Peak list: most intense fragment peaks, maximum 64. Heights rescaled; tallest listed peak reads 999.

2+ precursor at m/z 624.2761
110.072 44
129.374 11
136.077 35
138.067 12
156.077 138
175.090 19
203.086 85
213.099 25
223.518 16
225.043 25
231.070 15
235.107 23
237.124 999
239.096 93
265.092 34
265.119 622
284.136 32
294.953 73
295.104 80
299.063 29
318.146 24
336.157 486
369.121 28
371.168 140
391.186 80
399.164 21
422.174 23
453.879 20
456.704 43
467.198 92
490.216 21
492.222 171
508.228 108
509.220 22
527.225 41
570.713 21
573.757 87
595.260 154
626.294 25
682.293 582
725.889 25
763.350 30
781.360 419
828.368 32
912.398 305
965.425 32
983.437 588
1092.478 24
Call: TYAMVSSHSAGH
Assignment confidence: firm
Modified residues: none | Chemical formula: C52H78N16O18S | Theoretical neutral mass: 1246.5401 Da | Explained intensity: 90% | Backbone bonds with an ion: 11 of 11 | Protein match: Tuftelin (TUFT1, Q9NNX1) | Position in protein: 50-61 | Protein's organism: Homo sapiens | Precursor neutral mass: 1246.538 Da | Residues whose order the peaks leave open: none
Annotation:
110.072,immonium H
136.077,immonium Y
138.067,y1-H2O
156.077,y1
175.090,internal-AM-CO
203.086,internal-AM
213.099,y2
235.107,internal-YA
237.124,a2
265.119,b2
284.136,y3
318.146,b3-H2O
336.157,b3
371.168,y4
391.186,y8++
399.164,internal-SSHS
456.704,y9++
467.198,b4
490.216,y5-H2O
492.222,y10++
508.228,y5
573.757,y11++
595.260,y6
682.293,y7
763.350,y8-H2O
781.360,y8
912.398,y9
965.425,y10-H2O
983.437,y10
1092.478,b11

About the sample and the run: The sample material stems from Homo sapiens. Fragmentation was carried out by HCD.